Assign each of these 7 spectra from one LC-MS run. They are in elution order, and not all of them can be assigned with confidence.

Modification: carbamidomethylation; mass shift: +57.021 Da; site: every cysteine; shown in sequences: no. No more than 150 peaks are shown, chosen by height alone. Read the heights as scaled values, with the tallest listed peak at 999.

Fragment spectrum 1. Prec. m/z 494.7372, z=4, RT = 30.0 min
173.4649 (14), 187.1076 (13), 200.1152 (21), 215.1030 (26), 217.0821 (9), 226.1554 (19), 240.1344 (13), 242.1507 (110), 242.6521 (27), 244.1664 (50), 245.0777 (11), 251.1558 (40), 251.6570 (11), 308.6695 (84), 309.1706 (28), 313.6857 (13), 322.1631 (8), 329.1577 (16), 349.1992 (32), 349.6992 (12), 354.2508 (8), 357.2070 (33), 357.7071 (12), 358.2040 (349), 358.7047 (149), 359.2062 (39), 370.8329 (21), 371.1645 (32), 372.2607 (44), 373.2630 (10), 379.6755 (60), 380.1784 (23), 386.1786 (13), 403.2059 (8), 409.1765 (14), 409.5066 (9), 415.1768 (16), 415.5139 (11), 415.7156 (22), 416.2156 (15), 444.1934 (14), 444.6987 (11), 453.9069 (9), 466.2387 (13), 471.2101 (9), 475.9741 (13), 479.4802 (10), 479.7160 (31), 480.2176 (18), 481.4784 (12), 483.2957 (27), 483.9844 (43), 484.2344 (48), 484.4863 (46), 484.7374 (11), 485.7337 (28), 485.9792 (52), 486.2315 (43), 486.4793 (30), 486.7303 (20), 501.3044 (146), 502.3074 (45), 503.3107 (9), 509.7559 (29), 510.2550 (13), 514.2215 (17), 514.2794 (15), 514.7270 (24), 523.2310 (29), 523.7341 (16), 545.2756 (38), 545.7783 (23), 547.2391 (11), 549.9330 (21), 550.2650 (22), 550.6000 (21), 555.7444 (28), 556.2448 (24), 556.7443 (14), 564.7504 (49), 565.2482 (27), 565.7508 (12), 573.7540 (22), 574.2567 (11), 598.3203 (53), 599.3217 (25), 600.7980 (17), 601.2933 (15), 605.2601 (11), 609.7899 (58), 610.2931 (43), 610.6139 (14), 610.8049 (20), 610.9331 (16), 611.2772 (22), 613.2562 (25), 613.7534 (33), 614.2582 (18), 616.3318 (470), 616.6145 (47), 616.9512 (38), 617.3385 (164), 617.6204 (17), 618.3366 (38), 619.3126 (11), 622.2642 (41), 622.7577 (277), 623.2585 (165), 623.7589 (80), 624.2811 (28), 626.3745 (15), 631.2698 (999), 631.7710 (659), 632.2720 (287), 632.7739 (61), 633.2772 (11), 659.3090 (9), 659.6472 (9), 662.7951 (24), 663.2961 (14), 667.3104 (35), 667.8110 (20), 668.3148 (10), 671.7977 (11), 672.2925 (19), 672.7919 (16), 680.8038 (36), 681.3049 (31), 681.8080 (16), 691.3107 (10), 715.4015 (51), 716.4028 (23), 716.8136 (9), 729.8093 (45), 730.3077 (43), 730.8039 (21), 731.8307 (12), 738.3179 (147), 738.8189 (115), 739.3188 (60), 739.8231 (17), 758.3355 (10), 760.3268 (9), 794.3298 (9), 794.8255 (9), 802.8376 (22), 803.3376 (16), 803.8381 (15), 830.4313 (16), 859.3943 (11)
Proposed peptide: [Carbamyl]-REGKEDEASTDVDEKPK
Probability correct: 0.80
Marked peaks:
631.2698,b11^2
631.7710,b11^2 M+1
616.3318,y5
358.2040,y6^2
632.2720,b11^2 M+2
622.7577,b11-NH3^2
623.2585,b11-NH3^2 M+1
617.3385,y5 M+1
358.7047,y6^2 M+1
738.3179,b13^2
501.3044,y4
738.8189,b13^2 M+1
242.1507,y4-H2O^2
308.6695,y5^2
623.7589,b11-NH3^2 M+2
632.7739,b11^2 M+3
379.6755,b6^2
739.3188,b13^2 M+2
609.7899,y11^2
598.3203,y5-H2O
715.4015,y6
244.1664,y2
564.7504,b10-H2O^2
729.8093,b13-NH3^2
502.3074,y4 M+1
372.2607,y3
610.2931,y11^2 M+1
730.3077,b13-NH3^2 M+1
622.2642,b11-H2O^2
251.1558,y4^2
359.2062,y6^2 M+2
618.3366,y5 M+2
545.2756,y10^2
680.8038,b12^2
667.3104,y12^2
349.1992,y6-H2O^2
371.1645,b6-NH3^2
681.3049,b12^2 M+1
479.7160,b8^2
523.2310,b9^2
509.7559,y9^2
309.1706,y5^2 M+1
483.2957,y4-H2O
242.6521,y4-H2O^2 M+1
565.2482,b10-H2O^2 M+1
215.1030,DV internal
599.3217,y5-H2O M+1
380.1784,b6^2 M+1
716.4028,y6 M+1
545.7783,y10^2 M+1
550.2650,y15^3 M+1
802.8376,b14^2
415.7156,y7^2
573.7540,b10^2
200.1152,b1
550.6000,y15^3 M+2
549.9330,y15^3
730.8039,b13-NH3^2 M+2
667.8110,y12^2 M+1
226.1554,y2-H2O
672.2925,b12-NH3^2
480.2176,b8^2 M+1
514.2215,b9-H2O^2
600.7980,y11-H2O^2
739.8231,b13^2 M+3
803.3376,b14^2 M+1
523.7341,b9^2 M+1
329.1577,b2
681.8080,b12^2 M+2
672.7919,b12-NH3^2 M+1
830.4313,y7
803.8381,b14^2 M+2
514.2794,b4
416.2156,y7^2 M+1
444.1934,b7^2
610.6139,b16^3
466.2387,y8^2
187.1076,DV-CO internal
510.2550,y9^2 M+1
386.1786,b3
565.7508,b10-H2O^2 M+2
349.6992,y6-H2O^2 M+1
731.8307,y13^2
245.0777,ED internal
251.6570,y4^2 M+1
444.6987,b7^2 M+1
671.7977,b12-H2O^2
574.2567,b10^2 M+1
668.3148,y12^2 M+2
758.3355,b6
373.2630,y3 M+1
794.8255,b14-NH3^2 M+1
503.3107,y4 M+2
659.3090,precursor^3
794.3298,b14-NH3^2
659.6472,precursor^3 M+1
217.0821,TD internal
322.1631,b5^2
354.2508,y3-H2O

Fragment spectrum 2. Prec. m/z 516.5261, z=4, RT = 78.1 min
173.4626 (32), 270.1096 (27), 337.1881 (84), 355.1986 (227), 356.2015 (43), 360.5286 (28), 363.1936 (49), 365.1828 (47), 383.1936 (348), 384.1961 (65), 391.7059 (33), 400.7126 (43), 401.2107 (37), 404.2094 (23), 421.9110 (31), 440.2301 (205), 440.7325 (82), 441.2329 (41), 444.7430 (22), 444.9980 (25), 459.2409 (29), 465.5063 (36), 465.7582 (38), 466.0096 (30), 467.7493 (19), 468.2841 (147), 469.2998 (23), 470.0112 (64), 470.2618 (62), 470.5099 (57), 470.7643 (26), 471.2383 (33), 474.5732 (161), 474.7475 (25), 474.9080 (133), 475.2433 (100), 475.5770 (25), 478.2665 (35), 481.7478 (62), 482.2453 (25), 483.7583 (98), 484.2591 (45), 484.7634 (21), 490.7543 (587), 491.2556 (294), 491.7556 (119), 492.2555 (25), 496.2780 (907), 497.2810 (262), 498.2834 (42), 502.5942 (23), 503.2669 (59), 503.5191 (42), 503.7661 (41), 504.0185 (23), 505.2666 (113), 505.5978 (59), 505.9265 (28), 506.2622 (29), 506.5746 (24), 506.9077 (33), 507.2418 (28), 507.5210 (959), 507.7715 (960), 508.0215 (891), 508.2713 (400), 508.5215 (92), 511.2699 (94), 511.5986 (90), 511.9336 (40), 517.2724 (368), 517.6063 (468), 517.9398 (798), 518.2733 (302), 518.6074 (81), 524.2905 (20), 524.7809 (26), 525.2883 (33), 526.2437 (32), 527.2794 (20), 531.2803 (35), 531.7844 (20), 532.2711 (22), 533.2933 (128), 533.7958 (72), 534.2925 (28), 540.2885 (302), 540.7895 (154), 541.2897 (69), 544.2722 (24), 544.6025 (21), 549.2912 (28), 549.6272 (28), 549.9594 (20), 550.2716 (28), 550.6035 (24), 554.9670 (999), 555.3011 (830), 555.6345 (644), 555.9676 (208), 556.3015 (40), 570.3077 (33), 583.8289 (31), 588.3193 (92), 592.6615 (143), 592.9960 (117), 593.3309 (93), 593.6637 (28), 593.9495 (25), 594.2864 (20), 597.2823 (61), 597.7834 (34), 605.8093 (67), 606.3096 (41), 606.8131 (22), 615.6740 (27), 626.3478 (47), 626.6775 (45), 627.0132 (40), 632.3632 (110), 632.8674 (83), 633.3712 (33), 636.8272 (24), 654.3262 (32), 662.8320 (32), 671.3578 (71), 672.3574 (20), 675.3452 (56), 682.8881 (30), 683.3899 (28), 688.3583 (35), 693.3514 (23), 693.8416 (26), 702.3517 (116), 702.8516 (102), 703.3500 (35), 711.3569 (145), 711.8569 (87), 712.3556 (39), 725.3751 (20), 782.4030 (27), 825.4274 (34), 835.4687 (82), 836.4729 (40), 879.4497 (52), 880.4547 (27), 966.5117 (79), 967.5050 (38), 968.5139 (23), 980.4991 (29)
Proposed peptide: EGTLLKPNMVTPGHACPIK
Probability correct: 0.99
Marked peaks:
554.9670,y15^3
496.2780,b5-H2O
555.3011,y15^3 M+1
555.6345,y15^3 M+2
490.7543,y9^2
383.1936,b4-H2O
540.2885,y10^2
491.2556,y9^2 M+1
497.2810,b5-H2O M+1
355.1986,VTPG internal
555.9676,y15^3 M+3
440.2301,y8^2
474.5732,y13^3
540.7895,y10^2 M+1
711.3569,y13^2
592.6615,y16^3
474.9080,y13^3 M+1
533.2933,b10-H2O^2
491.7556,y9^2 M+2
592.9960,y16^3 M+1
702.3517,y13-H2O^2
702.8516,y13-H2O^2 M+1
475.2433,y13^3 M+2
483.7583,b9-H2O^2
593.3309,y16^3 M+2
588.3193,y5
711.8569,y13^2 M+1
835.4687,b8-H2O
440.7325,y8^2 M+1
966.5117,b9-H2O
533.7958,b10-H2O^2 M+1
541.2897,y10^2 M+2
605.8093,y11^2
384.1961,b4-H2O M+1
470.0112,y17^4
481.7478,y9-H2O^2
470.2618,y17^4 M+1
470.5099,y17^4 M+2
879.4497,y8
363.1936,y6^2
626.3478,y17^3
626.6775,y17^3 M+1
484.2591,b9-H2O^2 M+1
356.2015,VTPG internal M+1
498.2834,b5-H2O M+2
606.3096,y11^2 M+1
441.2329,y8^2 M+2
627.0132,y17^3 M+2
836.4729,b8-H2O M+1
712.3556,y13^2 M+2
703.3500,y13-H2O^2 M+2
531.2803,y10-H2O^2
391.7059,y7^2
471.2383,KPNM internal
662.8320,y12^2
980.4991,y9
593.6637,y16^3 M+3
534.2925,b10-H2O^2 M+2
360.5286,y10^3
782.4030,y7
880.4547,y8 M+1
270.1096,b3-H2O
470.7643,y17^4 M+3
492.2555,y9^2 M+3
475.5770,y13^3 M+3
482.2453,y9-H2O^2 M+1
404.2094,y11^3
606.8131,y11^2 M+2
484.7634,b9-H2O^2 M+2
725.3751,y6
531.7844,y10-H2O^2 M+1

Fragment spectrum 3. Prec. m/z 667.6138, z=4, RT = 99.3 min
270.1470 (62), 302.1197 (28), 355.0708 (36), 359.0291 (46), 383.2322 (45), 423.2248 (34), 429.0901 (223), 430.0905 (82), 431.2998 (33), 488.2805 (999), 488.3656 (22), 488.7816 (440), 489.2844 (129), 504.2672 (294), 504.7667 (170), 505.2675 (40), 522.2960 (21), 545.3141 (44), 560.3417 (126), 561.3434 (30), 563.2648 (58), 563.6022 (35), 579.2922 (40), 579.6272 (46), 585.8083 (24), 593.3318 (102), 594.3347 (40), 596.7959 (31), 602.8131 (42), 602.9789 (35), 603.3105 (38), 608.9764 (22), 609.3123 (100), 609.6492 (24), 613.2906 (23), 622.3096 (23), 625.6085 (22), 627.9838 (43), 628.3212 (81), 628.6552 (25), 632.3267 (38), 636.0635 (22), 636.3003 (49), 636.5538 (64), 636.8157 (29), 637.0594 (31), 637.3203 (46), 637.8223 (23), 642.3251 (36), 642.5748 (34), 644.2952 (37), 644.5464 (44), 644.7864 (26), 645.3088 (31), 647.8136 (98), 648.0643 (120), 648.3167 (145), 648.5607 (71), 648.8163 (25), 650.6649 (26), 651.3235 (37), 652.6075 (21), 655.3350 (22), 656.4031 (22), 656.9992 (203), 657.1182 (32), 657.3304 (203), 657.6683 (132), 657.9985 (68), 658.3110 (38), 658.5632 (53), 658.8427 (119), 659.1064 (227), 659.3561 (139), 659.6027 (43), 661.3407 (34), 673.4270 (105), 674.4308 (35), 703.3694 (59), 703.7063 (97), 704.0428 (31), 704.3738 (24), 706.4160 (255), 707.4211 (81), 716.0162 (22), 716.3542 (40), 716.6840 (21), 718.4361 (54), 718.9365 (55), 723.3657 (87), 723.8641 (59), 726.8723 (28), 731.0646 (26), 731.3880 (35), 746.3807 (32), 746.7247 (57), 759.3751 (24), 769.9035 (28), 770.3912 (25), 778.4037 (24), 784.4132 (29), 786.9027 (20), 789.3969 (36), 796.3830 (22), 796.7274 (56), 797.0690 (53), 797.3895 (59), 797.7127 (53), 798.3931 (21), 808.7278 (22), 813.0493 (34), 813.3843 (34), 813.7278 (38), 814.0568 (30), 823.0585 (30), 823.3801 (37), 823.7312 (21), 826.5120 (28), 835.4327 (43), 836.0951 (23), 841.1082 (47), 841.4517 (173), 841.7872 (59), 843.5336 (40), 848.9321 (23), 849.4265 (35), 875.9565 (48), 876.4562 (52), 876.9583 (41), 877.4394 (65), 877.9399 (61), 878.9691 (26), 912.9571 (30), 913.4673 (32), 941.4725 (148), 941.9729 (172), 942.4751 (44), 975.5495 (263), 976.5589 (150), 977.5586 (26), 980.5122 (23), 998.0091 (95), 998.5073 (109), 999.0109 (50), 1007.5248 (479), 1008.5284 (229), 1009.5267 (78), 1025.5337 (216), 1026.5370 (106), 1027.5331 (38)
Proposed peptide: IVSRPEELREDDVGTGAGLLEIK[Carbamyl]K
Probability correct: 0.25
Other contenders: IVSRPEELREDDVGTGAGLLEIKK[Carbamyl] (confidence 0.10)
Localization is not certain.
Marked peaks (first sequence):
941.9729,b18^2 M+1
941.4725,b18^2
560.3417,y4
998.5073,b19^2 M+1
673.4270,y5
703.7063,b20^3 M+1
998.0091,b19^2
628.3212,b18^3 M+1
877.4394,b16^2
877.9399,b16^2 M+1
703.3694,b20^3
999.0109,b19^2 M+2
841.1082,b23^3
942.4751,b18^2 M+2
627.9838,b18^3
843.5336,y7
789.3969,b14-H2O^2
674.4308,y5 M+1
849.4265,b15^2 M+1
431.2998,y3
746.3807,b21^3
704.0428,b20^3 M+2
561.3434,y4 M+1
912.9571,b17^2
826.5120,y7-NH3
769.9035,b13^2
628.6552,b18^3 M+2
704.3738,b20^3 M+3
848.9321,b15^2
656.4031,y5-NH3
608.9764,b17^3

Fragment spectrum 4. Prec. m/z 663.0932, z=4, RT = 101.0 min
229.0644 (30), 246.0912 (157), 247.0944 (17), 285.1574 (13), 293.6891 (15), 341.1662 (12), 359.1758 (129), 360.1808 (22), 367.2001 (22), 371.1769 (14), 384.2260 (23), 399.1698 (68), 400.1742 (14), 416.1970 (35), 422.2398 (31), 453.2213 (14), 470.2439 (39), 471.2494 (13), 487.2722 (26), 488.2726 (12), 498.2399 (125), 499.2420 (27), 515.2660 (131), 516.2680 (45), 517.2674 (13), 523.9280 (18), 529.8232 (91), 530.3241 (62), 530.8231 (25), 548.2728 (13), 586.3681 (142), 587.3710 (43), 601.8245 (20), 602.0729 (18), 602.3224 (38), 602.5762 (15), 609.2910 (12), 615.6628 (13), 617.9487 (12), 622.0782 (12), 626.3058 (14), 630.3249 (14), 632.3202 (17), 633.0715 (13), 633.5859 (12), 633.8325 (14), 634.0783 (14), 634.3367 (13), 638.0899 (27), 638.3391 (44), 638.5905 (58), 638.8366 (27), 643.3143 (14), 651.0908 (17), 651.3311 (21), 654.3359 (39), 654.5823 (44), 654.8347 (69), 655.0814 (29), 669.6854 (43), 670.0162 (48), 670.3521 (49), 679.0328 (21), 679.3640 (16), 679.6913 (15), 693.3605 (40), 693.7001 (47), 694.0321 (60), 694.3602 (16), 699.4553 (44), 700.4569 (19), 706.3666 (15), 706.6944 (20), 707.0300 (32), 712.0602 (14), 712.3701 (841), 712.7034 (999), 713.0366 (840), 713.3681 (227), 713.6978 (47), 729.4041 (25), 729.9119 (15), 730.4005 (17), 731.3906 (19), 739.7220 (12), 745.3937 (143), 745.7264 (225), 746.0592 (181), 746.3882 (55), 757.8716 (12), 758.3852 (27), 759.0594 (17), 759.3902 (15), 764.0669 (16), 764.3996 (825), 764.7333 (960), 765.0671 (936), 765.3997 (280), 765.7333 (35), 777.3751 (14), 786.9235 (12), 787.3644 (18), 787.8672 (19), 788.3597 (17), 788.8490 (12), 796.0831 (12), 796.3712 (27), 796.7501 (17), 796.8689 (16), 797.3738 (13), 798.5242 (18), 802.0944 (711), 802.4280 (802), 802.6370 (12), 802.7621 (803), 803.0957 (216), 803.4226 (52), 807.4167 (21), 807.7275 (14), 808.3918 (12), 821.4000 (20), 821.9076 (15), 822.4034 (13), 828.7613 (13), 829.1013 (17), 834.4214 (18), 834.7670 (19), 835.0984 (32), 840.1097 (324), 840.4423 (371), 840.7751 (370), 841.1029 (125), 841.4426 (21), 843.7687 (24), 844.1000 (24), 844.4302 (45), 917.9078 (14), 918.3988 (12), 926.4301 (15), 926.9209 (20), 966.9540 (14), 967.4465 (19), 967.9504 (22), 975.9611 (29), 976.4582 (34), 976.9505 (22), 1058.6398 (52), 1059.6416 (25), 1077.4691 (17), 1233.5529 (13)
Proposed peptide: MNLGVGAYRDDNGK[Succinyl]PYVLPSVRK
Probability correct: 0.70
Marked peaks:
712.7034,y18^3 M+1
764.7333,y20^3 M+1
765.0671,y20^3 M+2
712.3701,y18^3
713.0366,y18^3 M+2
764.3996,y20^3
802.7621,y21^3 M+2
802.4280,y21^3 M+1
802.0944,y21^3
840.4423,y22^3 M+1
840.7751,y22^3 M+2
840.1097,y22^3
765.3997,y20^3 M+3
713.3681,y18^3 M+3
745.7264,y19^3 M+1
803.0957,y21^3 M+3
746.0592,y19^3 M+2
246.0912,b2
745.3937,y19^3
586.3681,y5
515.2660,b5
359.1758,b3
498.2399,b5-NH3
841.1029,y22^3 M+3
529.8232,y9^2
399.1698,b4-NH3
530.3241,y9^2 M+1
694.0321,y17^3 M+2
746.3882,y19^3 M+3
1058.6398,y9
670.3521,y16^3 M+2
670.0162,y16^3 M+1
693.7001,y17^3 M+1
844.4302,y14^2
516.2680,b5 M+1
699.4553,y6
587.3710,y5 M+1
669.6854,y16^3
693.3605,y17^3
602.3224,y21^4 M+2
416.1970,b4
976.4582,b17^2 M+1
835.0984,b22^3
229.0644,b2-NH3
975.9611,b17^2
796.3712,b14^2
499.2420,b5-NH3 M+1
487.2722,a5
530.8231,y9^2 M+2
729.4041,y12^2
1059.6416,y9 M+1
384.2260,NLGV internal
360.1808,b3 M+1
967.9504,b17-NH3^2 M+1
601.8245,y21^4
967.4465,b17-NH3^2
787.8672,b14-H2O^2 M+1
700.4569,y6 M+1
798.5242,y7
787.3644,b14-H2O^2
602.0729,y21^4 M+1
247.0944,b2 M+1
694.3602,y17^3 M+3
796.8689,b14^2 M+1
926.4301,b16^2
729.9119,y12^2 M+1
602.5762,y21^4 M+3
293.6891,y5^2
400.1742,b4-NH3 M+1
917.9078,b16-NH3^2
966.9540,b17-H2O^2
626.3058,b7-NH3
285.1574,NLG internal
517.2674,b5 M+2
797.3738,b14^2 M+2
617.9487,b16^3
786.9235,y13^2
341.1662,b3-H2O
488.2726,a5 M+1

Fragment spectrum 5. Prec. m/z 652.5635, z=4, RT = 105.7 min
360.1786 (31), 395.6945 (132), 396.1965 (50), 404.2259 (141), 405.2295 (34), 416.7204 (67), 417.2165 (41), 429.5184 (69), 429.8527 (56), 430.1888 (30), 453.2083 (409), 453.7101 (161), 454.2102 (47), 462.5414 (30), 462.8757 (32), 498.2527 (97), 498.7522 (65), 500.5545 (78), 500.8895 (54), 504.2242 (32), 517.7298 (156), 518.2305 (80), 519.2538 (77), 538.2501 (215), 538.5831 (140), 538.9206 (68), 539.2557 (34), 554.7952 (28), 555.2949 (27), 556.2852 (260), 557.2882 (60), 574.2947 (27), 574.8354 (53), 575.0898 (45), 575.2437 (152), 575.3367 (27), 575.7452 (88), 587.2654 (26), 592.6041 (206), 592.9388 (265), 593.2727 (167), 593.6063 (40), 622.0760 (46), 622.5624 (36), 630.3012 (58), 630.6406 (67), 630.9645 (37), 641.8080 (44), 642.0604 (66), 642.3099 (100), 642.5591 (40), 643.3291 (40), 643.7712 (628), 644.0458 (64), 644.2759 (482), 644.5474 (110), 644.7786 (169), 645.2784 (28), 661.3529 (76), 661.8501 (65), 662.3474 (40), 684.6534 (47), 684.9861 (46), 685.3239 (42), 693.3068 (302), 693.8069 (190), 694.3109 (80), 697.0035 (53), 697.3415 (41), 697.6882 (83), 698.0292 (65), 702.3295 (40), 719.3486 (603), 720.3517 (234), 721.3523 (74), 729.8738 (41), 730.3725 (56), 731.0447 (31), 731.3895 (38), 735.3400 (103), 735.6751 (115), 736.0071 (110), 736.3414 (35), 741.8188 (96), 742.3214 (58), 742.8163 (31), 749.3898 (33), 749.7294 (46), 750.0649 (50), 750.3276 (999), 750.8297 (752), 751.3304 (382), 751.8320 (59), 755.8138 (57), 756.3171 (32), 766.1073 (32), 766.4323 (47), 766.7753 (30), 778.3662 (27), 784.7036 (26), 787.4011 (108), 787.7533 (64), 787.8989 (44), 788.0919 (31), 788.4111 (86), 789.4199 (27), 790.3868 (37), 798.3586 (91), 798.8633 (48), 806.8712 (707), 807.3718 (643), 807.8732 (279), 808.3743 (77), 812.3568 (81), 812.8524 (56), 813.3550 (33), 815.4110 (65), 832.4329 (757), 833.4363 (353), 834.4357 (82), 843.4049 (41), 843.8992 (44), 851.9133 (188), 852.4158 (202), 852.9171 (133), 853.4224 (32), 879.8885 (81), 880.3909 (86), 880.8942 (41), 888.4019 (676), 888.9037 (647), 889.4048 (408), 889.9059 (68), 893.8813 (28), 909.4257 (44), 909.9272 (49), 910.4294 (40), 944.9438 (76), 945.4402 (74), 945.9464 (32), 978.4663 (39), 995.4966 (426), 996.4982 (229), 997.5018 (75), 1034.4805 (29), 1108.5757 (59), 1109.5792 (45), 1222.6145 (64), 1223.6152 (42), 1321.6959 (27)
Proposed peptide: not identified

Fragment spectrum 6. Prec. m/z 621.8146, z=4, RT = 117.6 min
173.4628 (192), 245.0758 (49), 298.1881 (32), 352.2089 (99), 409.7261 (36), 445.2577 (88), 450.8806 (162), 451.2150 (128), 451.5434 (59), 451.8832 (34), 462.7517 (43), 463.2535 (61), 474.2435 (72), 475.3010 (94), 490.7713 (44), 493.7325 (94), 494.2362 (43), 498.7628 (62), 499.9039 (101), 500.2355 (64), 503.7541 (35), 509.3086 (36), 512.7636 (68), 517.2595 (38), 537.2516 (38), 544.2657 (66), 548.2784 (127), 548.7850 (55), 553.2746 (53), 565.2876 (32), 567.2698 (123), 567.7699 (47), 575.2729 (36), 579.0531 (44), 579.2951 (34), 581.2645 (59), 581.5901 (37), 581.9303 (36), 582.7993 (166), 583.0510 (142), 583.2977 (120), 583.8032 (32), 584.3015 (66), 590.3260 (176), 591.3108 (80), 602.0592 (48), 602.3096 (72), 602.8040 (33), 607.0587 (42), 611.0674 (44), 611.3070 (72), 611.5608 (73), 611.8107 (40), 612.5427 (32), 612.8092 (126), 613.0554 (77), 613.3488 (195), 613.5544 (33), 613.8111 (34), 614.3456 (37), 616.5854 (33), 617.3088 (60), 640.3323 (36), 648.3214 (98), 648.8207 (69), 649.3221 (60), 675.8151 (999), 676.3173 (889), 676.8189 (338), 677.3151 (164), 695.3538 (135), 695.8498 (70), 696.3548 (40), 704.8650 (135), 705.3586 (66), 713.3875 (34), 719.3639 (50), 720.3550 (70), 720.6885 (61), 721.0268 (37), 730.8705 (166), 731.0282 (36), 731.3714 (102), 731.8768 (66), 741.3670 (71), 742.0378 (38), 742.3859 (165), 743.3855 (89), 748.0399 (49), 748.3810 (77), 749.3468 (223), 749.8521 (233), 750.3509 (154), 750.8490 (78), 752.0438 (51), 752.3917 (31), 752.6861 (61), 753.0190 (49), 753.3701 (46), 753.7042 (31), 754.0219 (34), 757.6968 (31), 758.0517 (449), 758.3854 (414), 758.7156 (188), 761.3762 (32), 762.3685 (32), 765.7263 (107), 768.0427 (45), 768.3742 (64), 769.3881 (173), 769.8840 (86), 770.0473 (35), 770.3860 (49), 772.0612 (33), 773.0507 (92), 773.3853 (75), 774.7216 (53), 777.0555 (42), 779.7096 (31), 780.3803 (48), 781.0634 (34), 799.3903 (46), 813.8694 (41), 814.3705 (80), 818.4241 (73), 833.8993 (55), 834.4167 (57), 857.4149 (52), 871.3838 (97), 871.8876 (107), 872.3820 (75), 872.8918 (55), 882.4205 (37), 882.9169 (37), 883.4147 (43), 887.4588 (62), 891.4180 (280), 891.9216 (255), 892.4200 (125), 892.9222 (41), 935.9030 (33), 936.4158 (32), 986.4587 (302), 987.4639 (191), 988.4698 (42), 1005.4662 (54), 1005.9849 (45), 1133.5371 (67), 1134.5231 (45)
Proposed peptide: unknown

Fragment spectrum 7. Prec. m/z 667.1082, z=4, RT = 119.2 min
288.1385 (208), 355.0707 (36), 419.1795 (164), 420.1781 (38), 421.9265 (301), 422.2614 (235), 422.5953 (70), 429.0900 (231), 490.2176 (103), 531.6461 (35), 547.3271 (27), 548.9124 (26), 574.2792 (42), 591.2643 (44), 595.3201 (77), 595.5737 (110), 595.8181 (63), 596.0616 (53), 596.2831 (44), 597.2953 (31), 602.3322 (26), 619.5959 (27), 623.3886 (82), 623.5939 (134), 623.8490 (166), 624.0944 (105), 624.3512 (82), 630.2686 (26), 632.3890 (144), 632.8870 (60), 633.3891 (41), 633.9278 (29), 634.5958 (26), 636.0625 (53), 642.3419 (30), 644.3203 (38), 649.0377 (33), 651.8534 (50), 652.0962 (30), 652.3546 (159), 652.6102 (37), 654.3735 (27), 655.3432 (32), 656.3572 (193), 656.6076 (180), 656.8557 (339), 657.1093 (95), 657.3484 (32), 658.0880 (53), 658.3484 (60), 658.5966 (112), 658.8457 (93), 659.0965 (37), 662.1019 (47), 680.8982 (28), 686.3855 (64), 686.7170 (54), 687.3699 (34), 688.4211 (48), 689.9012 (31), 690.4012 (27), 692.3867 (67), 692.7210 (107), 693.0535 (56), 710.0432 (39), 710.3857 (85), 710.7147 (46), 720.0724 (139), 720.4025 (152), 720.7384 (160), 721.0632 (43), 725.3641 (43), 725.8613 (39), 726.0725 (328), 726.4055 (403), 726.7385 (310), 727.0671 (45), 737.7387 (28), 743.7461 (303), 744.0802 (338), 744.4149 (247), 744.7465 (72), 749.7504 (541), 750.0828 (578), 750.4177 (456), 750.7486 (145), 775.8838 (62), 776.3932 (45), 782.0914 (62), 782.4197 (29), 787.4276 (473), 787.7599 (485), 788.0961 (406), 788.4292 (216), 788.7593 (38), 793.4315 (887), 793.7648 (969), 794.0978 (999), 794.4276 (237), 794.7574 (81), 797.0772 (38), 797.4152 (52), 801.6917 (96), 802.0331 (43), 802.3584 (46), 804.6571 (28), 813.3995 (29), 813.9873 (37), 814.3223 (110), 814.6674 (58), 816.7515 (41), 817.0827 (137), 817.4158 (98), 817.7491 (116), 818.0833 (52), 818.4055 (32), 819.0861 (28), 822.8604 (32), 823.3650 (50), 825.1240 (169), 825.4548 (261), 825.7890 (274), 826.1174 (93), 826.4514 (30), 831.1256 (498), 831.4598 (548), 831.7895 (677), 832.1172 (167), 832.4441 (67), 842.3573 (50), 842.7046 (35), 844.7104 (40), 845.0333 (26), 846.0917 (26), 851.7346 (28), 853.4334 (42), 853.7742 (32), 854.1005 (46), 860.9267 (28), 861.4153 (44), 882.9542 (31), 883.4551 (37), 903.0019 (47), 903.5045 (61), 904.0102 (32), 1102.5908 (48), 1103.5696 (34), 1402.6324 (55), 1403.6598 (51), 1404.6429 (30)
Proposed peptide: [Carbamyl]-MIMATNRPDTLDPALLRPGRLDR
Probability correct: 0.35
Marked peaks:
794.0978,y21^3 M+2
793.7648,y21^3 M+1
793.4315,y21^3
831.7895,y22^3 M+2
750.0828,y20^3 M+1
831.4598,y22^3 M+1
749.7504,y20^3
831.1256,y22^3
750.4177,y20^3 M+2
726.4055,y19^3 M+1
726.0725,y19^3
726.7385,y19^3 M+2
421.9265,y11^3
794.4276,y21^3 M+3
422.2614,y11^3 M+1
288.1385,b2
832.1172,y22^3 M+3
623.8490,y22^4 M+1
419.1795,b3
750.7486,y20^3 M+3
632.3890,y11^2
623.5939,y22^4
692.7210,y18^3 M+1
624.0944,y22^4 M+2
490.2176,b4
623.3886,y11-H2O^2
624.3512,y22^4 M+3
422.5953,y11^3 M+2
692.3867,y18^3
903.5045,y16^2 M+1
632.8870,y11^2 M+1
693.0535,y18^3 M+2
1402.6324,b12
903.0019,y16^2
727.0671,y19^3 M+3
861.4153,b7
591.2643,b5
633.3891,y11^2 M+2
644.3203,b11^2
531.6461,y14^3
904.0102,y16^2 M+2
689.9012,y12^2
680.8982,y12-H2O^2
654.3735,y17^3
690.4012,y12^2 M+1
602.3322,y16^3

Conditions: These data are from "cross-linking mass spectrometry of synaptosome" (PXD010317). Origin (species): Mus musculus. The sample: run type: fraction series; strain: C57BL/6; material: cerebellum; extract: synaptosome fraction; treatment: DSSO cross-linking; fraction: SCX fraction 18. Digestion protease: trypsin. The spectra come from LTQ Orbitrap Elite, and fragmentation was by CID.